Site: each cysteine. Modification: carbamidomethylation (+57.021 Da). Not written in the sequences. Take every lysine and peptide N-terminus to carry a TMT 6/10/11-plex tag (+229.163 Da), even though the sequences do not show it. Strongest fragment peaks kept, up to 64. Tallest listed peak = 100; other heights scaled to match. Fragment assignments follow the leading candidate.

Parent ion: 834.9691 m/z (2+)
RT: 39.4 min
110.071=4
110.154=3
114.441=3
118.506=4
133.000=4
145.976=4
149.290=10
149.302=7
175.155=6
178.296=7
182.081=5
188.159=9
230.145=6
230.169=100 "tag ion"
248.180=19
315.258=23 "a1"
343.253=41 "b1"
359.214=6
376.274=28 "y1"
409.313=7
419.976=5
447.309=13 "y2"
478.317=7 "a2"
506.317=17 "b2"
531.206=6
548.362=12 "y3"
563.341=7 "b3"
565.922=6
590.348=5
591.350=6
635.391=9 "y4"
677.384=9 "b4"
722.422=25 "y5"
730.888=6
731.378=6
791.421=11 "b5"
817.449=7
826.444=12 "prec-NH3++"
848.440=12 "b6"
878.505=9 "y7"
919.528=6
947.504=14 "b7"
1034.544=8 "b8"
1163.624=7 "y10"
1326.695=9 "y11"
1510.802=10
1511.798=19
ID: LYGNNGVSSTAK
Confidence in the match: 0.99
Chemical formula: C67[13C]8H123N17[15N]2O23; Explained intensity: 67%; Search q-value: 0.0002

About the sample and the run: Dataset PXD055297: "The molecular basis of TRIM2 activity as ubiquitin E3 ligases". Species listed for the study: Homo sapiens and Mus musculus. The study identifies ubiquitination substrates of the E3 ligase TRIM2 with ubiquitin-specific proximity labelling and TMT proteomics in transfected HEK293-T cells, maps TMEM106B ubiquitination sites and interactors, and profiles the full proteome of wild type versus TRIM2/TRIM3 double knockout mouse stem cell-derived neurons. Conditions of this sample: method: TMT isobaric labelling, high pH reversed-phase fractionation, nanoLC-MS/MS DDA; fraction: fraction 3. The proteins had been digested by trypsin. Ions fragmented via HCD.